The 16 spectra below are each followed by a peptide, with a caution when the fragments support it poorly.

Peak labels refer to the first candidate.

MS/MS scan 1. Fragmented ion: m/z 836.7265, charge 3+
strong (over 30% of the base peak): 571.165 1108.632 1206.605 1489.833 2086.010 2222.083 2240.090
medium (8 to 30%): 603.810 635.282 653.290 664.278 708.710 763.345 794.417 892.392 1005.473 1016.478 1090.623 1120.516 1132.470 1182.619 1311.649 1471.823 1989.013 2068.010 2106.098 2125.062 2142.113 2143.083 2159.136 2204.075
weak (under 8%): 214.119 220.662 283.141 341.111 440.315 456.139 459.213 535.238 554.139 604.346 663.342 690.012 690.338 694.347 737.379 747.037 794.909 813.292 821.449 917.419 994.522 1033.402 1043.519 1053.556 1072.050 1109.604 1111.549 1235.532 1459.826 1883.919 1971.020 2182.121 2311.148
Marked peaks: {"y3": 440.315, "y3(2+)": 220.662, "y5": 694.347, "y11": 1206.605, "y11(2+)": 603.810, "y15(2+)": 794.417, "y11-98": 1108.632, "y15-98": 1489.833, "y21-98": 2086.010, "y21-98(2+)": 1043.519, "y23-98": 2240.090, "y24-98": 2311.148, "internal PGQ": 283.141}
Top candidate: VAPGPS[+79.9663]SGSTPGQVPGSSALSS[+79.9663]PR[+6.0201]R[+6.0201]
Reliability: unlikely
Not ruled out: VAPGPSS[+79.9663]GSTPGQVPGSSALSS[+79.9663]PR[+6.0201]R[+6.0201] - unlikely; VAPGPSSGST[+79.9663]PGQVPGSSALSS[+79.9663]PR[+6.0201]R[+6.0201] - unlikely; VAPGPSSGS[+79.9663]TPGQVPGSSALSS[+79.9663]PR[+6.0201]R[+6.0201] - unlikely

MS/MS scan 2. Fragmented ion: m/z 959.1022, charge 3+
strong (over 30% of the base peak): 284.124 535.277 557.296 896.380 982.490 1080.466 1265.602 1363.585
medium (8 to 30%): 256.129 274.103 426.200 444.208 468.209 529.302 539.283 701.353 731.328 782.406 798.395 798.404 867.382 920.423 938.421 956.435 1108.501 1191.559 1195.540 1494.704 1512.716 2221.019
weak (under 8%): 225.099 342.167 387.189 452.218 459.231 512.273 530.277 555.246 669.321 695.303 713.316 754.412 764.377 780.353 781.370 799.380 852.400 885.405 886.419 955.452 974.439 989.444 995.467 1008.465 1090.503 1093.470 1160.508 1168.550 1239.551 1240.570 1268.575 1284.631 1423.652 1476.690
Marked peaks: {"y4": 535.277, "y7": 896.380, "y9": 1080.466, "y12": 1363.585, "b3": 274.103, "b4": 387.189, "b5": 444.208, "b6": 557.296, "b9": 782.406, "b17": 1512.716, "y6-98": 701.353, "y7-98": 798.404, "y9-98": 982.490, "y11-98": 1168.550, "y16-98(2+)": 798.395, "y18-98(2+)": 885.405, "y23-98": 2221.019, "b5-18": 426.200, "b6-18": 539.283, "b14-18": 1265.602, "b17-18": 1494.704, "a6": 529.302, "a9": 754.412, "internal SAP": 256.129, "internal PGE": 284.124, "internal PGAPE": 452.218, "internal PGEPS": 468.209}
Top candidate: SGELGLPGAPESSTASAPGEPSPPS[+79.9663]PPC[+57.0215]R[+6.0201]
Reliability: probable
Not ruled out: none close
Modified residues: phosphorylation on S25, carbamidomethylation on C28 and a heavy SILAC label on R29
Molecular formula: C111[13C]6H186N33O47PS
Monoisotopic mass: 2874.2838 Da
Species: Homo sapiens

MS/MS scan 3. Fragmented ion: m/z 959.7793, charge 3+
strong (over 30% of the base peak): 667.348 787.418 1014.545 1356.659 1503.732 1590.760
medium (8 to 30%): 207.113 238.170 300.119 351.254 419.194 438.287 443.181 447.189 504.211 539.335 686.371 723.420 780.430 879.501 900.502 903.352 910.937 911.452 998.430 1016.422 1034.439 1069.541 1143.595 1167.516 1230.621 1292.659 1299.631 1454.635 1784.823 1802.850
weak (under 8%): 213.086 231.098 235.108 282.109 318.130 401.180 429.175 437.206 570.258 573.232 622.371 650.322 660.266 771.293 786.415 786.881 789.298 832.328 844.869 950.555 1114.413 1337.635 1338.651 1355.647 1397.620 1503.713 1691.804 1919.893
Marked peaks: {"y6": 667.348, "y7": 780.430, "y8": 879.501, "b12": 1167.516, "y6-17": 650.322, "b12-98": 1069.541}
Top candidate: ITTLS[+79.9663]PMGSGAAPSEESSSQVLPSSSQR[+6.0201]
Reliability: possible
Not ruled out: ITT[+79.9663]LSPMGSGAAPSEESSSQVLPSSSQR[+6.0201] - unlikely; IT[+79.9663]TLSPMGSGAAPSEESSSQVLPSSSQR[+6.0201] - unlikely

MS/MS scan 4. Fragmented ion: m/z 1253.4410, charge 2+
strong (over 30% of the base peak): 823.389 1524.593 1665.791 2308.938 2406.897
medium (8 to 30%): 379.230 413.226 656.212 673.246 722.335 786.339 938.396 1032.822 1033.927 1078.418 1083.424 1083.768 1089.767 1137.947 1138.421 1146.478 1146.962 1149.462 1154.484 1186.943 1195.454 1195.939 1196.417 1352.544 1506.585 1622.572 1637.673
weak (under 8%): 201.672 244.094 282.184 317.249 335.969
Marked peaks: {"y2": 282.184, "y3": 413.226, "y6": 722.335, "y7": 823.389, "y8": 938.396, "y10": 1154.484, "y14": 1622.572, "y21(2+)": 1196.417, "b2": 244.094, "y12-98": 1352.544, "y14-98": 1524.593, "y15-98": 1637.673, "b7-98": 673.246, "b8-98": 786.339}
Top candidate: NESS[+79.9663]DSALGDS[+79.9663]ESEDTGHDMTR[+6.0201]
Reliability: possible
Not ruled out: NES[+79.9663]SDSALGDS[+79.9663]ESEDTGHDMTR[+6.0201] - unlikely; NESSDS[+79.9663]ALGDS[+79.9663]ESEDTGHDMTR[+6.0201] - unlikely
Species: Homo sapiens

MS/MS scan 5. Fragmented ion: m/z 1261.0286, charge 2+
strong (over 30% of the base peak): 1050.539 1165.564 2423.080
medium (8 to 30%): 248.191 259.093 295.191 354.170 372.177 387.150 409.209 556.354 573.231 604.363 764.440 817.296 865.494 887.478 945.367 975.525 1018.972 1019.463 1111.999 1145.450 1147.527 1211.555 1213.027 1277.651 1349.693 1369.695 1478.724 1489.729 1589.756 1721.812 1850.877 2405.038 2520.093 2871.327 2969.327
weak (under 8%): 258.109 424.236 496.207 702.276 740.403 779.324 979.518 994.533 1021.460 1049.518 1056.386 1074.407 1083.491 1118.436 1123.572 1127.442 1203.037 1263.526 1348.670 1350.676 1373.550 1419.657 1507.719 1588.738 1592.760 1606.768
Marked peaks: {"y3": 295.191, "y4": 424.236, "y5": 556.354, "y10": 1263.526, "b3": 258.109, "b4": 387.150, "b5": 573.231, "b6": 702.276, "b7": 817.296, "b8": 945.367, "b9": 1074.407, "b10": 1145.450, "b12": 1373.550, "y7-98": 740.403, "y8-98": 887.478, "y9-98": 1050.539, "y10-98": 1165.564, "y12-98": 1349.693, "y13-98": 1478.724, "y14-98": 1606.768, "y15-98": 1721.812, "y16-98": 1850.877, "y17-98(2+)": 1018.972, "y18-98(2+)": 1083.491, "y19-98(2+)": 1111.999, "b9-18": 1056.386, "b10-18": 1127.442}
Top candidate: AEGEWEDQEALDYFS[+79.9663]DK[+4.0251]ESGK[+4.0251]
Reliability: confident
Not ruled out: none close
Modified residues: phosphorylation on S15, a SILAC label on K17 and a SILAC label on K21
Molecular formula: C105H142[2H]8N25O45P
Monoisotopic mass: 2520.0457 Da
Species: Homo sapiens

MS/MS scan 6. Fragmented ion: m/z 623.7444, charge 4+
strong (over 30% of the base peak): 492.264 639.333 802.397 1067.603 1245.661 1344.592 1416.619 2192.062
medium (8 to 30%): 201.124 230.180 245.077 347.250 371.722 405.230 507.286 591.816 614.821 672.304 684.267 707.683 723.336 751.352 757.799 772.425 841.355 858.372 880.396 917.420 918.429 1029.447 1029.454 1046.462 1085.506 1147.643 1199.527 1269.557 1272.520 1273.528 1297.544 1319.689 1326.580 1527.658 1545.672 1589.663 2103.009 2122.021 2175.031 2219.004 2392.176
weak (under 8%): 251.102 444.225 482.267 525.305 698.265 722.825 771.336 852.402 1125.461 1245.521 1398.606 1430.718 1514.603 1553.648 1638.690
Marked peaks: {"y7": 772.425, "y8(2+)": 444.225, "b3": 347.250, "b4": 507.286, "b6": 751.352, "b7": 880.396, "y10-98": 1085.506, "y12-98(2+)": 684.267, "y13-98": 1514.603, "y13-98(2+)": 757.799, "a7": 852.402}
Top candidate: R[+6.0201]IAC[+57.0215]DEEFS[+79.9663]DS[+79.9663]EDEGEGGR[+6.0201]R[+6.0201]
Reliability: probable
Not ruled out: none close
Modified residues: a heavy SILAC label on R1, carbamidomethylation on C4, phosphorylation on S9, phosphorylation on S11, a heavy SILAC label on R19 and a heavy SILAC label on R20
Molecular formula: C72[13C]18H142N30O46P2S
Monoisotopic mass: 2490.9494 Da
Species: Homo sapiens

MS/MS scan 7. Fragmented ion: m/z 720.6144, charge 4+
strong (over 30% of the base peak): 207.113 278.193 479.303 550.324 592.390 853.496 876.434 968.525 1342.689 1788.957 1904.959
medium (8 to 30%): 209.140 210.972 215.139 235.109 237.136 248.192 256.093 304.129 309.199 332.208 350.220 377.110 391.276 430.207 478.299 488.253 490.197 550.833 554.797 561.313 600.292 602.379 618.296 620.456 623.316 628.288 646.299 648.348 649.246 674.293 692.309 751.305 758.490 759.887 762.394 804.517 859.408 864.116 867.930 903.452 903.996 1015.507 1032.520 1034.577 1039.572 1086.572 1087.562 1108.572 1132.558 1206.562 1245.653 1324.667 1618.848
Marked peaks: {"y2": 278.193, "y3": 391.276, "y5": 620.456, "y9": 1132.558, "y10": 1245.653, "y10(2+)": 623.316, "y12(2+)": 759.887, "y14(2+)": 867.930, "y16": 1904.959, "b2": 237.136, "b3": 350.220, "b5": 561.313, "b6": 648.348, "b7": 762.394, "b8": 876.434, "b9(2+)": 488.253, "b10": 1032.520, "y9-98": 1034.577, "y16-98(2+)": 903.996, "b3-18": 332.208, "b8-17": 859.408, "b8-17(2+)": 430.207, "b10-17": 1015.507, "a2": 209.140, "internal TDC[+57.0215]": 377.110, "internal ITDC[+57.0215]": 490.197}
Top candidate: HVLPNSNNVGITDC[+57.0215]LLEESS[+79.9663]PK[+4.0251]LPR[+6.0201]
Reliability: likely
Not ruled out: HVLPNSNNVGITDC[+57.0215]LLEES[+79.9663]SPK[+4.0251]LPR[+6.0201] - unlikely
Species: Homo sapiens

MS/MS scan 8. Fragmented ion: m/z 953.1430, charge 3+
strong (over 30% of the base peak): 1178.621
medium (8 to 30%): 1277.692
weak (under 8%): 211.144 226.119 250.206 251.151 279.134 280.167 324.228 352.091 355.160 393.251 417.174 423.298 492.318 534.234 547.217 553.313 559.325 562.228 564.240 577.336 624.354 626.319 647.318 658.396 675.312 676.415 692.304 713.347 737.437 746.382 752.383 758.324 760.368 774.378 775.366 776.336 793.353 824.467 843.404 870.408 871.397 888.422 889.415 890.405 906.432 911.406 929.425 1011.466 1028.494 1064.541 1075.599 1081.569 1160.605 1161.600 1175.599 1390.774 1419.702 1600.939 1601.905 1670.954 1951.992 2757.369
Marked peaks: {"y2": 250.206, "y5": 553.313, "y6": 624.354, "y7": 737.437, "y8": 824.467, "y10": 1081.569, "y11": 1178.621, "y12": 1277.692, "y13": 1390.774, "y18": 1951.992, "b4": 417.174, "b5": 564.240, "b6": 692.304, "b7": 793.353, "b8": 906.432, "y10-17": 1064.541, "y11-18": 1160.605, "y11-17": 1161.600, "b5-17": 547.217, "b8-18": 888.422, "b8-17": 889.415, "internal LP": 211.144, "internal PQ": 226.119, "internal PLL": 324.228, "internal PSS[+79.9663]": 352.091, "internal PQE": 355.160, "internal PLLV": 423.298, "internal PSS[+79.9663]PL": 562.228, "internal PQESLA": 626.319, "internal PSS[+79.9663]PLL": 675.312}
Top candidate: SSQNFQTLPSS[+79.9663]PLLVPQESLASSEVK[+4.0251]
Reliability: likely
Not ruled out: SSQNFQTLPS[+79.9663]SPLLVPQESLASSEVK[+4.0251] - unlikely
Species: Homo sapiens

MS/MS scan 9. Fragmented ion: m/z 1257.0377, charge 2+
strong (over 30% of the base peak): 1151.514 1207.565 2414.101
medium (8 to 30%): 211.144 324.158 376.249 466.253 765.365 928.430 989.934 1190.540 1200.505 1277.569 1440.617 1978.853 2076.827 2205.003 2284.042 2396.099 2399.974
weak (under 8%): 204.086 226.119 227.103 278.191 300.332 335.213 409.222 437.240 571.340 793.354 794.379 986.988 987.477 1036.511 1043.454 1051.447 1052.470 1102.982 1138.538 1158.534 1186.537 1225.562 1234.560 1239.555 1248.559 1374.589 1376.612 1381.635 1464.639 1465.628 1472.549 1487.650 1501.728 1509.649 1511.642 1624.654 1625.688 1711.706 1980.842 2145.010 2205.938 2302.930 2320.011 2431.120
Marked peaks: {"y2": 278.191, "y3": 335.213, "y4": 466.253, "y7": 765.365, "y8": 928.430, "y9": 1043.454, "y12": 1440.617, "y18": 2076.827, "y20": 2302.930, "y21": 2399.974, "y21(2+)": 1200.505, "b2": 211.144, "b4": 437.240, "y13-98": 1509.649, "y14-98": 1624.654, "y15-98": 1711.706, "y18-98": 1978.853, "y18-98(2+)": 989.934, "y20-98(2+)": 1102.982, "y21-98(2+)": 1151.514, "b11-98": 1138.538, "b12-98": 1225.562, "internal PE": 227.103, "internal PPE": 324.158}
Top candidate: LPPEPGLSDS[+79.9663]YSFDYPSDMGPR[+6.0201]
Reliability: probable
Not ruled out: LPPEPGLS[+79.9663]DSYSFDYPSDMGPR[+6.0201] - unlikely
Modified residues: phosphorylation on S10 and a heavy SILAC label on R22
Molecular formula: C102[13C]6H156N25O40PS
Monoisotopic mass: 2512.0601 Da
Species: Homo sapiens

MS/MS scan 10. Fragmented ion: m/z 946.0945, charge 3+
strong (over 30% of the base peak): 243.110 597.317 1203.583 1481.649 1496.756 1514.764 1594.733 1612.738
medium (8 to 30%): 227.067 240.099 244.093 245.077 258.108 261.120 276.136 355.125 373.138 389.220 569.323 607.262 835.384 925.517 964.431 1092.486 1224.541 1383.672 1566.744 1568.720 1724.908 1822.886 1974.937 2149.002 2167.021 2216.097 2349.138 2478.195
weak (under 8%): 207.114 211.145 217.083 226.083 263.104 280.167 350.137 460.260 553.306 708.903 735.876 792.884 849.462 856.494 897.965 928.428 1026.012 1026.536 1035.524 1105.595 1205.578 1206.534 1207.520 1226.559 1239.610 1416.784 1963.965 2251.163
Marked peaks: {"y2": 261.120, "y11": 1224.541, "b2": 276.136, "b3": 389.220, "b4": 460.260, "b5": 597.317, "b7": 856.494, "b13": 1612.738, "b15": 1822.886, "y2-18": 243.110, "y2-17": 244.093, "y3-17": 373.138, "y11-18": 1206.534, "y11-17": 1207.520, "b8-98": 925.517, "b10-98": 1203.583, "b12-18": 1481.649, "b13-98": 1514.764, "b13-18": 1594.733, "b15-98": 1724.908, "b19-18": 2167.021, "b21-98": 2349.138, "b22-98": 2478.195, "b22-98(2+)": 1239.610, "a5": 569.323, "internal LP": 211.145, "internal DE-28": 217.083, "internal DE-18": 227.067, "internal EQ-18": 240.099, "internal DE": 245.077, "internal EQ": 258.108, "internal FD": 263.104, "internal SFD": 350.137}
Top candidate: FQLAHPR[+6.0201]S[+79.9663]PT[+79.9663]PTLPLSTSSFDEQN
Reliability: probable
Not ruled out: none close
Modified residues: a heavy SILAC label on R7, phosphorylation on S8 and phosphorylation on T10
Molecular formula: C112[13C]6H182N32O45P2
Monoisotopic mass: 2835.2613 Da
Species: Homo sapiens

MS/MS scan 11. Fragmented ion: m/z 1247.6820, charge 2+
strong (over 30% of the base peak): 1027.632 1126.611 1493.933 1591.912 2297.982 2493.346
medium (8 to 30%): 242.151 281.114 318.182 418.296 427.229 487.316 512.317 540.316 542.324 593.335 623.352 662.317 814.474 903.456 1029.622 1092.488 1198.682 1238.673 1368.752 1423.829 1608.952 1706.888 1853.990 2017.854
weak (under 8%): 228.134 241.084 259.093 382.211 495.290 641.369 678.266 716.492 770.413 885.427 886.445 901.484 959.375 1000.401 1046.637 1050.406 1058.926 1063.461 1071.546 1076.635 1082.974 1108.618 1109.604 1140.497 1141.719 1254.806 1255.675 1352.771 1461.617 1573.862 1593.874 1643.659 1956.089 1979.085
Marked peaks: {"y4": 418.296, "y7": 814.474, "y8": 901.484, "y11": 1126.611, "y13": 1352.771, "y14": 1423.829, "y16": 1591.912, "y18": 1853.990, "b2": 242.151, "b4": 427.229, "b5": 540.316, "b6": 641.369, "b8": 903.456, "b10": 1071.546, "b12": 1255.675, "b13": 1368.752, "b16": 1593.874, "y5-98": 487.316, "y7-98": 716.492, "y11-18": 1108.618, "y11-17": 1109.604, "y12-98": 1141.719, "y13-98": 1254.806, "y16-98": 1493.933, "y17-98": 1608.952, "b6-18": 623.352, "b7-18": 770.413, "b8-17": 886.445, "b20-98": 1979.085, "a5": 512.317, "p-98(2+)": 1198.682, "p-18(2+)": 1238.673, "internal NL": 228.134, "internal PGASPK[+4.0251]": 542.324}
Top candidate: LQANLTFDPAALLPGASPK[+4.0251]S[+79.9663]PGLK[+4.0251]
Reliability: confident
Not ruled out: none close
Modified residues: a SILAC label on K19, phosphorylation on S20 and a SILAC label on K24
Molecular formula: C110H173[2H]8N28O35P
Monoisotopic mass: 2493.3484 Da
Species: Homo sapiens

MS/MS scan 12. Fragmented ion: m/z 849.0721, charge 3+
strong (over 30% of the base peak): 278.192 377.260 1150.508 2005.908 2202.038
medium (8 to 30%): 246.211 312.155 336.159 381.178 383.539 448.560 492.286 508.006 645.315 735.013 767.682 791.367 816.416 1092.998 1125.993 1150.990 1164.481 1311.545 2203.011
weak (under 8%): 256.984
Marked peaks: {"y2": 278.192, "y3": 377.260, "y4": 492.286, "y19(2+)": 1150.508, "b2": 246.211, "y7-98": 791.367, "y10-98": 1164.481, "y11-98": 1311.545, "y17-98": 2005.908, "y19-98": 2202.038, "b19-17(2+)": 1125.993, "p-98(3+)": 816.416, "internal PVD": 312.155}
Top candidate: K[+4.0251]LPVDSVFNK[+4.0251]FEDEDS[+79.9663]DDVPR[+6.0201]
Reliability: probable
Not ruled out: none close
Modified residues: a SILAC label on K1, a SILAC label on K10, phosphorylation on S16 and a heavy SILAC label on R21
Molecular formula: C101[13C]6H156[2H]8N27O42P
Monoisotopic mass: 2544.1968 Da
Species: Homo sapiens

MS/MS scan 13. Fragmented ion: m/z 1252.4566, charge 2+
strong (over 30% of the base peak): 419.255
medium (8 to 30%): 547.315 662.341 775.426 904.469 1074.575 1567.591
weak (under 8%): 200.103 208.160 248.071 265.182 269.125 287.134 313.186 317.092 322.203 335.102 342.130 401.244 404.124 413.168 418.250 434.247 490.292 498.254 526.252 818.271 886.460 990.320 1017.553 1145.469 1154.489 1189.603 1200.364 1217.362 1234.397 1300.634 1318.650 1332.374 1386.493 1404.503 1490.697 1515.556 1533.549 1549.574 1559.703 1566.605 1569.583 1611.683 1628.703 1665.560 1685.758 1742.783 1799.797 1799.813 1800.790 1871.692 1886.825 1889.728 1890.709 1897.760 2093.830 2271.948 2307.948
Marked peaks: {"y2": 208.160, "y3": 265.182, "y4": 322.203, "y5": 419.255, "y6": 490.292, "y7": 547.315, "y8": 662.341, "y9": 775.426, "y10": 904.469, "y11": 1017.553, "y12": 1074.575, "y13": 1189.603, "y14": 1318.650, "y16": 1490.697, "b2": 248.071, "b3": 335.102, "y10-18": 886.460, "y14-18": 1300.634, "y17-98": 1559.703, "b3-18": 317.092, "b4-98": 404.124, "b14-98": 1332.374, "internal PGGG": 269.125}
Top candidate: C[+57.0215]SSS[+79.9663]SGGGSS[+79.9663]GDEDGLELDGAPGGGK[+4.0251]
Reliability: unlikely
Not ruled out: C[+57.0215]SSSS[+79.9663]GGGSS[+79.9663]GDEDGLELDGAPGGGK[+4.0251] - unlikely; C[+57.0215]SSS[+79.9663]SGGGS[+79.9663]SGDEDGLELDGAPGGGK[+4.0251] - unlikely; C[+57.0215]SSSSGGGS[+79.9663]S[+79.9663]GDEDGLELDGAPGGGK[+4.0251] - unlikely

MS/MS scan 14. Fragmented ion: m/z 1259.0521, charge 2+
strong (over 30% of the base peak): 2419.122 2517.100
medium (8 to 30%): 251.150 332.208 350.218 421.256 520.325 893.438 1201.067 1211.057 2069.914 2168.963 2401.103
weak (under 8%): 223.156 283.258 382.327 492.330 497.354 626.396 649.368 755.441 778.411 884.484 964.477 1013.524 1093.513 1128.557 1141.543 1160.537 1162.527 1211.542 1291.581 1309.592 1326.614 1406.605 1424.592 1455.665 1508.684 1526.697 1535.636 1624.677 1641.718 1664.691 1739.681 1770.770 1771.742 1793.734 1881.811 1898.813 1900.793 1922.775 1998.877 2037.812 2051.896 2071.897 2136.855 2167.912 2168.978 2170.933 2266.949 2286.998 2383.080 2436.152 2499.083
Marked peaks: no assignments
Top candidate: no confident match

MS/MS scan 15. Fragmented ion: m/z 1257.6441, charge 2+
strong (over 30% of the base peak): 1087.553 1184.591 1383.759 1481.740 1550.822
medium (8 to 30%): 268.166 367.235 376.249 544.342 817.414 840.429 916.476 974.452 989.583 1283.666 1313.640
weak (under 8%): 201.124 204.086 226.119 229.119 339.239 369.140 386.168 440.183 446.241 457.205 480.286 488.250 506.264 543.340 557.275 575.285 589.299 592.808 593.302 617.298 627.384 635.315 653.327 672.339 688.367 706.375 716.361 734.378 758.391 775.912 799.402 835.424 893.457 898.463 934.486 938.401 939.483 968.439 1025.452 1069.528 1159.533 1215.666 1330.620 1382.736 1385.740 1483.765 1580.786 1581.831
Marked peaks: {"y5": 544.342, "y8": 893.457, "y10": 1087.553, "y12": 1313.640, "y14": 1481.740, "y15": 1580.786, "y16(2+)": 840.429, "b2": 201.124, "b6": 593.302, "b7": 706.375, "b8": 835.424, "b9": 934.486, "y6-98": 627.384, "y10-98": 989.583, "y10-18": 1069.528, "y12-98": 1215.666, "y14-98": 1383.759, "b6-18": 575.285, "b7-18": 688.367, "b8-18": 817.414, "b9-18": 916.476, "internal PQ": 226.119, "internal EV": 229.119, "internal VPA": 268.166, "internal VVPA": 367.235, "internal PAPEPP": 589.299}
Top candidate: TVSFSAIEVVPAPEPPPAT[+79.9663]PPQAK[+4.0251]
Reliability: probable
Not ruled out: none close
Modified residues: phosphorylation on T19 and a SILAC label on K24
Molecular formula: C112H173[2H]4N26O37P
Monoisotopic mass: 2513.2757 Da
Species: Homo sapiens

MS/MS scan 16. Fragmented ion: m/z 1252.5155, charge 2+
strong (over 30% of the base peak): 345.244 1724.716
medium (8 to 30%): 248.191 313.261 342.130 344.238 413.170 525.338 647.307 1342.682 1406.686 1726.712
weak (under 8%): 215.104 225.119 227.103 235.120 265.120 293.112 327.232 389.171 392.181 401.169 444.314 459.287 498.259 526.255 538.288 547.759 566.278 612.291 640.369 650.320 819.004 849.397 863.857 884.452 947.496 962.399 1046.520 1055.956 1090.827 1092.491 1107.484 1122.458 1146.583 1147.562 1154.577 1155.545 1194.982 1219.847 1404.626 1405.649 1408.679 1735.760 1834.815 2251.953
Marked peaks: {"y2": 248.191, "y3": 345.244, "y4": 444.314, "y9": 1046.520, "y12": 1404.626, "y21(2+)": 1194.982, "b2": 215.104, "b4": 401.169, "y3-18": 327.232, "y15-98": 1735.760, "y16-98": 1834.815}
Top candidate: DVADGNVS[+79.9663]DFDNEEEEQSVPPK[+4.0251]
Reliability: likely
Not ruled out: DVADGNVSDFDNEEEEQS[+79.9663]VPPK[+4.0251] - unlikely
Species: Homo sapiens

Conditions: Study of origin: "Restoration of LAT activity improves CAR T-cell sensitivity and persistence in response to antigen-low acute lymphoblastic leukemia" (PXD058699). The sample was sourced from Homo sapiens. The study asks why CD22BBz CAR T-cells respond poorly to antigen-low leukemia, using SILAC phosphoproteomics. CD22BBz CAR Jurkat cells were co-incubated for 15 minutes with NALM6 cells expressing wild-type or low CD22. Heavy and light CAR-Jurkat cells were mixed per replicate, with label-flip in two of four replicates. Cleaved with trypsin. Measured on Q Exactive HF-X. Peaks come from MaxQuant's processed lists, in which most multiply charged fragments are given as 1+.